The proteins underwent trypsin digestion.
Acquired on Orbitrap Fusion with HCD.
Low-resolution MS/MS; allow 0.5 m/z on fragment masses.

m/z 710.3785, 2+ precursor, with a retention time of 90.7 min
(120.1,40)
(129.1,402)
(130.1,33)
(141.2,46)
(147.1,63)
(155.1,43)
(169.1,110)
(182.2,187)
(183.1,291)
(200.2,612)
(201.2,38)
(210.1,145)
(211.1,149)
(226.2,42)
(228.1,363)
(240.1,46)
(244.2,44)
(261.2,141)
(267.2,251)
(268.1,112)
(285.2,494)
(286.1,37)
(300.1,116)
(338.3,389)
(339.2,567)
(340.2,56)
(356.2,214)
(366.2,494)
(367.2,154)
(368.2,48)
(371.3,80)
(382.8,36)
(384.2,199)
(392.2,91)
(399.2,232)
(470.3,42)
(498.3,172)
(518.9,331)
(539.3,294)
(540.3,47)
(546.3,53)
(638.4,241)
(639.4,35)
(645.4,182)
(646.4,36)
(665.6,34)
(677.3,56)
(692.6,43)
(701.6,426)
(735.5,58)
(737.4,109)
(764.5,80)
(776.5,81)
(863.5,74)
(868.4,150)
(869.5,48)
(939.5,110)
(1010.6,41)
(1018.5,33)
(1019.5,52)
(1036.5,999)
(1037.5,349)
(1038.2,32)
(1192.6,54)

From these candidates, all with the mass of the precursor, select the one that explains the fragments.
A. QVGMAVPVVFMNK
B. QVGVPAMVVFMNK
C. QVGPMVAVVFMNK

B, sequence QVGVPAMVVFMNK.

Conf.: near certain, 99%
Peak annotations:
m/z 120.1: imm(F)
m/z 129.1: y1-H2O
m/z 147.1: y1
m/z 200.2: a2
m/z 210.1: b2-H2O
m/z 211.1: b2-NH3
m/z 228.1: b2
m/z 244.2: y2-NH3
m/z 261.2: y2
m/z 267.2: b3-H2O
m/z 285.2: b3
m/z 356.2: a4
m/z 366.2: b4-H2O
m/z 384.2: b4
m/z 392.2: y3
m/z 470.3: y8(2+)
m/z 518.9: y9(2+)
m/z 539.3: y4
m/z 540.3: y4 13C
m/z 638.4: y5
m/z 639.4: y5 13C
m/z 701.6: precursor-H2O(2+)
m/z 737.4: y6
m/z 764.5: b8-H2O
m/z 863.5: b9-H2O
m/z 868.4: y7
m/z 869.5: y7 13C
m/z 939.5: y8
m/z 1010.6: b10-H2O
m/z 1018.5: y9-H2O
m/z 1019.5: y9-NH3
m/z 1036.5: y9
m/z 1037.5: y9 13C
m/z 1192.6: y11